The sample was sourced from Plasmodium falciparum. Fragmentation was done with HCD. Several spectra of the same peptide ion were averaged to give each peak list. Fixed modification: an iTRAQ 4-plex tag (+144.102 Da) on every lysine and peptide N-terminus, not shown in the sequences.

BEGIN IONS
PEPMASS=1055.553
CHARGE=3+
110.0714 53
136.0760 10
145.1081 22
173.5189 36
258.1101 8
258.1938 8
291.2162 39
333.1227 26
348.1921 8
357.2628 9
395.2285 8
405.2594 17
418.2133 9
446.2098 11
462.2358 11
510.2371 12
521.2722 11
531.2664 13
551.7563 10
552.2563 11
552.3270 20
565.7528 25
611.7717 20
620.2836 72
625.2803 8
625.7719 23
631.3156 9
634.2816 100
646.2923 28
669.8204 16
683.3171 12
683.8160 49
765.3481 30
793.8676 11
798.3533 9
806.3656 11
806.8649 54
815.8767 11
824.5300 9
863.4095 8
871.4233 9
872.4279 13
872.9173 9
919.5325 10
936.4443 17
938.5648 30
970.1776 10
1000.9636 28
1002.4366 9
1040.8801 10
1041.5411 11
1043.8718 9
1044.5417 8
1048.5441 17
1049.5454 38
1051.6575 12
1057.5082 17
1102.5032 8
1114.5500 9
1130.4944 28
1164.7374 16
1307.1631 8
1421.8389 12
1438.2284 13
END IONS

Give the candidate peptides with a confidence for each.
#1 DRDDQNNQHVYTIQELINKFNK (firm)

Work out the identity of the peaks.
110.07 imm(H) | 136.08 imm(Y) | 145.11 intact tag | 258.11 int. QE | 291.22 y1+ | 405.26 y2+ | 531.27 b3+ | 552.33 y3+ | 565.75 b8++ | 625.28 b9-H2O++ | 625.77 b9-NH3++ | 634.28 b9++ | 646.29 b4+ | 683.82 b10++ | 765.35 b11++ | 806.86 b12-H2O++ | 815.88 b12++ | 824.53 y4+ | 863.41 b13-H2O++ | 936.44 b14++ | 938.56 y5+ | 1000.96 b15++ | 1002.44 b7+ | 1049.55 precursor-H2O+++ | 1051.66 y6+ | 1057.51 b16++ | 1102.50 a8+ | 1130.49 b8+ | 1164.74 y7+ | 1307.16 b19++ | 1421.84 y9+

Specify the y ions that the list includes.
y1, y2, y3, y4, y5, y6, y7 and y9.

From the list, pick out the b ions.
b3, b4, b7, b8, b9, b10, b11, b12, b14, b15, b16 and b19.